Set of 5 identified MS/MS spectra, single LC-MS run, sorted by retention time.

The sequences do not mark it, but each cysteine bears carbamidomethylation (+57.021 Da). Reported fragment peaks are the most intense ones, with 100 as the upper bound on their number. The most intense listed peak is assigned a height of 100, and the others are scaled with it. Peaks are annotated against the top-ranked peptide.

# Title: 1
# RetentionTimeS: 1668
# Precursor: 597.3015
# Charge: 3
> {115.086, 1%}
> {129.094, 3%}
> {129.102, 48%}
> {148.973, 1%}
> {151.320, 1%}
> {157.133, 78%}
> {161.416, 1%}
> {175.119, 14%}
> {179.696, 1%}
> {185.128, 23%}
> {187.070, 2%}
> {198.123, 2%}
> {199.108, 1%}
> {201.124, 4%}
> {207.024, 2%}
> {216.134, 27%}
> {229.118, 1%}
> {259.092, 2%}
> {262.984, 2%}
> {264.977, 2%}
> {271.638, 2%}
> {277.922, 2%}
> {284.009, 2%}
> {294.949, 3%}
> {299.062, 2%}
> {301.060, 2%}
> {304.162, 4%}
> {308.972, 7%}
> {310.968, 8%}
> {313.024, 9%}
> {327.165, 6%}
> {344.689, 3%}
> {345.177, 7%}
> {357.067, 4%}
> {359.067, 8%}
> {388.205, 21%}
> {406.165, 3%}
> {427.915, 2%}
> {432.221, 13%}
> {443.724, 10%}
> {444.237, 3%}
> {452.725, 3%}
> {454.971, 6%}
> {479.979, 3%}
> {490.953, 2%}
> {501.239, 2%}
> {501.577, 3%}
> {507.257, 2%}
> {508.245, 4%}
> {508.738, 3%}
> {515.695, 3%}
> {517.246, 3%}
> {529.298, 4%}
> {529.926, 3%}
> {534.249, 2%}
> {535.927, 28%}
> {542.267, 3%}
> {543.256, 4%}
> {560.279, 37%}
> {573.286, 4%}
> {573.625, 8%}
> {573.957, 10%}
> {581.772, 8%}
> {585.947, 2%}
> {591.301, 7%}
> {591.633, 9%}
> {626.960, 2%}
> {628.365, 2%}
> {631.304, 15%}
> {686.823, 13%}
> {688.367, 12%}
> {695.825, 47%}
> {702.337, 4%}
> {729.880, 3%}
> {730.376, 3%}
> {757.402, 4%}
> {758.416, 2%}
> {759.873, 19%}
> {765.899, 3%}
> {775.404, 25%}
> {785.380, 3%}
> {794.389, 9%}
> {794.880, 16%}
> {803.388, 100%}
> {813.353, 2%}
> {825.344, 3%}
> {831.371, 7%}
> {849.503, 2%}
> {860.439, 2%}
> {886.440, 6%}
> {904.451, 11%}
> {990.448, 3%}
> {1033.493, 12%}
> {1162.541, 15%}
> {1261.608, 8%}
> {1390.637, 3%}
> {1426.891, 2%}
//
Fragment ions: {"a2+": 157.133, "y1+": 175.119, "b2+": 185.128, "SK-H2O internal": 198.123, "IS internal": 201.124, "SK internal": 216.134, "EV internal": 229.118, "EE internal": 259.092, "y4-H2O++": 271.638, "y2+": 304.162, "SKE-H2O internal": 327.165, "y5++": 344.689, "SKE internal": 345.177, "y6++": 388.205, "y3+": 432.221, "b8++": 443.724, "y7++": 452.725, "b9++": 508.245, "y8-NH3++": 508.738, "y8++": 517.246, "b5+": 529.298, "y13+++": 535.927, "y4-H2O+": 542.267, "y4-NH3+": 543.256, "y4+": 560.279, "y14+++": 573.625, "y14+++ 13C": 573.957, "y9++": 581.772, "precursor-H2O+++": 591.301, "precursor-NH3+++": 591.633, "b6+": 628.365, "y10++": 631.304, "y11-H2O++": 686.823, "y5+": 688.367, "y11++": 695.825, "b7+": 757.402, "y12++": 759.873, "y6+": 775.404, "y13-H2O++": 794.389, "y13-NH3++": 794.880, "y13++": 803.388, "b8+": 886.440, "y7+": 904.451, "y8+": 1033.493, "y9+": 1162.541, "y10+": 1261.608, "y11+": 1390.637}
Best hit: AISKEVEEESKQQER, almost certain

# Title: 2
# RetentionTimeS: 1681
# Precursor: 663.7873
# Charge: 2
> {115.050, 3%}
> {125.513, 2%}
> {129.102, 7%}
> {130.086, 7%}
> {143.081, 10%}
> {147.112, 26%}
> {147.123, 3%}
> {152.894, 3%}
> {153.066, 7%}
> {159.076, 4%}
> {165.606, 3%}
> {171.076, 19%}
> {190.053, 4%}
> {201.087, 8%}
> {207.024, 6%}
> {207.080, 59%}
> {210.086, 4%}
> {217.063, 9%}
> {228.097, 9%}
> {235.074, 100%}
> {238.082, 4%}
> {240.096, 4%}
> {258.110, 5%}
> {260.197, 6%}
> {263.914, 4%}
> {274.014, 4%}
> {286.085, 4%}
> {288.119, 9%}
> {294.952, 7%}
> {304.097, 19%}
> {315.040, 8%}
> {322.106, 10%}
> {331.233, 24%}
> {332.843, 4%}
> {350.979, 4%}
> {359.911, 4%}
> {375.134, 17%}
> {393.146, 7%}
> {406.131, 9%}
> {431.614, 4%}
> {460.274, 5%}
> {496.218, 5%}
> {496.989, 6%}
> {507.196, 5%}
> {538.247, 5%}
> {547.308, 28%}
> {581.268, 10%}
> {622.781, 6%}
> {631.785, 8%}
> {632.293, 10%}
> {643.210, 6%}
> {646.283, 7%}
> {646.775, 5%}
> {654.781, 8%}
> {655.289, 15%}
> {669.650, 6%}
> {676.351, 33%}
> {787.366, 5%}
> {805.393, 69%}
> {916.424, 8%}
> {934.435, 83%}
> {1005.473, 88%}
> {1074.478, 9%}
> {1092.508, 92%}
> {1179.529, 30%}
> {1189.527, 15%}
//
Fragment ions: {"y1-H2O+": 129.102, "y1-NH3+": 130.086, "y1+": 147.112, "SA internal": 159.076, "b2-CH4SO+": 171.076, "AE internal": 201.087, "a2+": 207.080, "b2-H2O+": 217.063, "b2+": 235.074, "b3-CH4SO+": 258.110, "y2+": 260.197, "SAE internal": 288.119, "b3-H2O+": 304.097, "b3+": 322.106, "y3+": 331.233, "b4-H2O+": 375.134, "b4+": 393.146, "y4+": 460.274, "y10-NH3++": 538.247, "y5+": 547.308, "y11-H2O++": 581.268, "precursor-H2O++": 654.781, "y6+": 676.351, "y7+": 805.393, "y8-H2O+": 916.424, "y8+": 934.435, "y9+": 1005.473, "y10+": 1092.508, "y11+": 1179.529}
Best hit: M[Oxidation]SSAEEESEAIK, almost certain

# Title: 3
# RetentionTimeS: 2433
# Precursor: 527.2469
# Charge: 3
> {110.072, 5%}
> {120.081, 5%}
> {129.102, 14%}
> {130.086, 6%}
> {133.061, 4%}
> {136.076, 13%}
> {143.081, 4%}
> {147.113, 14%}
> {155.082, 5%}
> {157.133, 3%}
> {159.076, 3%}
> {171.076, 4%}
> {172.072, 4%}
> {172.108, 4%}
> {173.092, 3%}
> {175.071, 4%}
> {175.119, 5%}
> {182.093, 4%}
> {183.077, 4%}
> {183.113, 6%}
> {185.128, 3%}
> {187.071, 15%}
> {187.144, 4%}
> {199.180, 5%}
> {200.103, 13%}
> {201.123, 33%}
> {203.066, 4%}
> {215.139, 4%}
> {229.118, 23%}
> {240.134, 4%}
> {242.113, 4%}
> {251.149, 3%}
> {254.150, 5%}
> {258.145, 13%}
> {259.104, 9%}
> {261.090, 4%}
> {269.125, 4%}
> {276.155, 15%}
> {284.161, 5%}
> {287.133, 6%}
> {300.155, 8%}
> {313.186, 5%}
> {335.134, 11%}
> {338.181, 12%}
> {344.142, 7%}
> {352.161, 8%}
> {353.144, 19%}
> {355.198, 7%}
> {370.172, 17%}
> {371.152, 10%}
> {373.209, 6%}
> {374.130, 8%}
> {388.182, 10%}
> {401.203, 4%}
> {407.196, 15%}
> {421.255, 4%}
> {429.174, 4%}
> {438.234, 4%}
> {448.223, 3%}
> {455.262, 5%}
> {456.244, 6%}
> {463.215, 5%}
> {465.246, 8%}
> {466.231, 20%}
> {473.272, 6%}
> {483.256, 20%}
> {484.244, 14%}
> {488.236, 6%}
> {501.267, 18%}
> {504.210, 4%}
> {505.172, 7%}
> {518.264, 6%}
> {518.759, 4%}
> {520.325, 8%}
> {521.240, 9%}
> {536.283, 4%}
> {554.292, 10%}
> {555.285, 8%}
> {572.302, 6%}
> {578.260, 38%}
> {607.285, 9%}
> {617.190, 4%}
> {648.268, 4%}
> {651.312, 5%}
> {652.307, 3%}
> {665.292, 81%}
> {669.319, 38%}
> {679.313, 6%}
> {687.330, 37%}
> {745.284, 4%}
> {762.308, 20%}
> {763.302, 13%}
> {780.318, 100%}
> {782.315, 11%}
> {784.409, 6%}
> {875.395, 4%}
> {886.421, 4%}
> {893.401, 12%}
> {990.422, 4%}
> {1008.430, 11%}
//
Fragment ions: {"y1-H2O+": 129.102, "y1-NH3+": 130.086, "y1+": 147.113, "LA-CO internal": 157.133, "AS internal": 159.076, "GN internal": 172.072, "a2+": 172.108, "DS-CO internal": 175.071, "b2-H2O+": 182.093, "b2-NH3+": 183.077, "LA internal": 185.128, "AD internal": 187.071, "TL-CO internal": 187.144, "b2+": 200.103, "DL-CO internal": 201.123, "DS internal": 203.066, "TL internal": 215.139, "DL internal": 229.118, "y2-H2O+": 258.145, "SGN internal": 259.104, "ME internal": 261.090, "b3-H2O+": 269.125, "y2+": 276.155, "b3+": 287.133, "LAD internal": 300.155, "b4-H2O+": 370.172, "b4-NH3+": 371.152, "ASTL internal": 373.209, "DSGN internal": 374.130, "b4+": 388.182, "TLAD internal": 401.203, "y3+": 407.196, "a5+": 473.272, "b5-H2O+": 483.256, "b5-NH3+": 484.244, "b5+": 501.267, "y4-NH3+": 504.210, "y4+": 521.240, "b6-H2O+": 554.292, "b6+": 572.302, "y5+": 578.260, "y6-NH3+": 648.268, "y6+": 665.292, "b7-H2O+": 669.319, "b7+": 687.330, "y7-H2O+": 762.308, "y7+": 780.318, "y8-H2O+": 875.395, "y8+": 893.401, "y9-H2O+": 990.422, "y9+": 1008.430}
Best hit: QASTLADLDSGNMEK, almost certain

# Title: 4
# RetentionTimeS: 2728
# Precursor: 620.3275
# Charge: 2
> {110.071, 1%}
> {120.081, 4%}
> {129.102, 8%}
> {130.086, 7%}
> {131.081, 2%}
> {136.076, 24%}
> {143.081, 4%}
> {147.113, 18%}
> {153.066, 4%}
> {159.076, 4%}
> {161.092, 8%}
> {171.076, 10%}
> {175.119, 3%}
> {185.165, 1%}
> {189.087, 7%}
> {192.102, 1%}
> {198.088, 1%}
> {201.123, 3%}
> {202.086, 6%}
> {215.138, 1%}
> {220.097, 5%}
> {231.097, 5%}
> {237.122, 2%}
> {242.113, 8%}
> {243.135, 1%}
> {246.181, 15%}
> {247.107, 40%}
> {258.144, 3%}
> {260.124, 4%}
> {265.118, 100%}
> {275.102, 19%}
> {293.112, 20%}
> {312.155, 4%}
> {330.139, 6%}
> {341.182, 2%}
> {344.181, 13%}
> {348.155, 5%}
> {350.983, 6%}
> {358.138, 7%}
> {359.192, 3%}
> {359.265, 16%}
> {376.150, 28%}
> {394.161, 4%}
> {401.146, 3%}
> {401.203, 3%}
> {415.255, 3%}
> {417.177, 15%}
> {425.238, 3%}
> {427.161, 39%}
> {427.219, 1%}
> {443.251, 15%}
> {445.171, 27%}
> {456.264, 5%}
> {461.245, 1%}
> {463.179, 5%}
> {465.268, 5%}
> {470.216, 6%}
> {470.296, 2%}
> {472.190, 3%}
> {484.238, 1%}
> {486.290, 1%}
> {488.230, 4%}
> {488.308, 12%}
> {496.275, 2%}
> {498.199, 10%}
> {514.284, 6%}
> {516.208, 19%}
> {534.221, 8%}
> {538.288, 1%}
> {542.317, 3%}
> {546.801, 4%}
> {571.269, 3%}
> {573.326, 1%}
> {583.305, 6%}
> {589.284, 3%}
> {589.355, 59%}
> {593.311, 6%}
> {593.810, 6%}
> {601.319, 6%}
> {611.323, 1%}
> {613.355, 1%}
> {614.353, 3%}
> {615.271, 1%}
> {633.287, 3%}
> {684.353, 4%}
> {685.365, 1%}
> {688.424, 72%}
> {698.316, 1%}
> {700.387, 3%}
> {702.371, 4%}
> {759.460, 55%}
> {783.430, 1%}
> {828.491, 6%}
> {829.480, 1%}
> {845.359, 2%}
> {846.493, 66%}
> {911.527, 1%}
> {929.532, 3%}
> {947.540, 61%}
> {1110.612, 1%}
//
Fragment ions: {"y1-H2O+": 129.102, "y1-NH3+": 130.086, "SA-CO internal": 131.081, "imm(Y)": 136.076, "y1+": 147.113, "SA internal": 159.076, "TS-CO internal": 161.092, "TS-H2O internal": 171.076, "TS internal": 189.087, "VT internal": 201.123, "EL-CO internal": 215.138, "TE internal": 231.097, "TSA-H2O internal": 242.113, "EL internal": 243.135, "y2+": 246.181, "SAV internal": 258.144, "TSA internal": 260.124, "a2+": 265.118, "b2-H2O+": 275.102, "b2+": 293.112, "TEL internal": 344.181, "TSAV internal": 359.192, "y3+": 359.265, "b3-H2O+": 376.150, "b3+": 394.161, "AVTE internal": 401.203, "VTEL internal": 443.251, "b4-H2O+": 463.179, "y9-H2O++": 465.268, "y4-H2O+": 470.296, "y4+": 488.308, "b5-H2O+": 534.221, "y10-H2O++": 546.801, "y5+": 589.355, "precursor-H2O++": 611.323, "b6-H2O+": 633.287, "y6+": 688.424, "y7+": 759.460, "y8+": 846.493, "y9-H2O+": 929.532, "y9+": 947.540, "y10+": 1110.612}
Best hit: EYTSAVTELVK, almost certain

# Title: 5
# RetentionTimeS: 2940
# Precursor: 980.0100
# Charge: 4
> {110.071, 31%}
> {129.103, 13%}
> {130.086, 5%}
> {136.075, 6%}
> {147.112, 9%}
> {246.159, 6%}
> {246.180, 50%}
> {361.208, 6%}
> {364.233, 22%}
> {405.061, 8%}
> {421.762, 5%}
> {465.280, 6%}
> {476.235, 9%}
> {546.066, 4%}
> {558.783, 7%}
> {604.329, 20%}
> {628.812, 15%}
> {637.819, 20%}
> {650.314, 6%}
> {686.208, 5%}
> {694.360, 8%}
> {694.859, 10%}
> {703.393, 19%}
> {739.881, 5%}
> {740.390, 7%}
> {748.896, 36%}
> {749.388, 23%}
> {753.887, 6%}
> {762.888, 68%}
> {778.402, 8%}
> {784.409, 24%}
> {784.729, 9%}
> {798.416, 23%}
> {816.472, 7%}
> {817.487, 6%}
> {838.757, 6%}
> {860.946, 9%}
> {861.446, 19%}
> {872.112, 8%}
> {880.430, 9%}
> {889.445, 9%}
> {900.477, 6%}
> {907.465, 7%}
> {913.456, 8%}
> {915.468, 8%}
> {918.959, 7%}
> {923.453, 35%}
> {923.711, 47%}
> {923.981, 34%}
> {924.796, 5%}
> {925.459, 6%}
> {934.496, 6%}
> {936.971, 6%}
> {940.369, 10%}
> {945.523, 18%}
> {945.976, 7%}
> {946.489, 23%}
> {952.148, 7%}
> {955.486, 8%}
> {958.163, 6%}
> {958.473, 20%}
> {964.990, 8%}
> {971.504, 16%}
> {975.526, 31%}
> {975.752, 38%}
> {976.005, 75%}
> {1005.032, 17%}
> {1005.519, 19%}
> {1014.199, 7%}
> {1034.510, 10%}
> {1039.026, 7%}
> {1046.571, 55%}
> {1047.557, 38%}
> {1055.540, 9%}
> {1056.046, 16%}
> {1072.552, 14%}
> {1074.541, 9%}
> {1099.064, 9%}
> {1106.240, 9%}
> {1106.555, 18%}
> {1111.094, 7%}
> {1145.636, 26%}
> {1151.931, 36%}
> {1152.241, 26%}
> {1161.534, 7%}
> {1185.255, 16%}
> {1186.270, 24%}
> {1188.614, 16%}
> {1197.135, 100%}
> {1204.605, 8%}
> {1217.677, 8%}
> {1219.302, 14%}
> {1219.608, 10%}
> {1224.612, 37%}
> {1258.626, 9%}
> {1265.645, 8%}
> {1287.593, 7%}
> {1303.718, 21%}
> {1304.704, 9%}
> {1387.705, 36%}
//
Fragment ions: {"imm(H)": 110.071, "y1-H2O+": 129.103, "y1-NH3+": 130.086, "imm(Y)": 136.075, "y1+": 147.112, "y2+": 246.180, "y3+": 361.208, "b3+": 364.233, "b4+": 465.280, "y4+": 476.235, "b9++": 558.783, "y5+": 604.329, "b11-H2O++": 628.812, "b11++": 637.819, "b12++": 694.360, "b12++ 13C": 694.859, "y6+": 703.393, "b13-H2O++": 753.887, "b13++": 762.888, "y14++": 784.409, "y22+++": 798.416, "y7+": 816.472, "b15++": 860.946, "b15++ 13C": 861.446, "b23+++": 872.112, "b7+": 880.430, "b25+++": 924.796, "y26+++": 934.496, "y8+": 945.523, "b17-H2O++": 945.976, "precursor-NH3++++": 975.752, "precursor-NH3++++ 13C": 976.005, "y18++": 1005.032, "b28+++": 1034.510, "y9+": 1046.571, "y19++": 1055.540, "y19++ 13C": 1056.046, "y20++": 1099.064, "b20++": 1111.094, "y10+": 1145.636, "y32+++": 1185.255, "b32+++": 1186.270, "y22-NH3++": 1188.614, "y22++": 1197.135, "b33+++": 1224.612, "y23++": 1265.645, "y12+": 1303.718, "b12+": 1387.705}
Best hit: LLHTHYDHVSALHPVSTPSKEYTSAVTELVKDDVK, almost certain

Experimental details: The sample comes from Homo sapiens. Digestion of the proteins employed trypsin. Tandem mass spectra were obtained by HCD.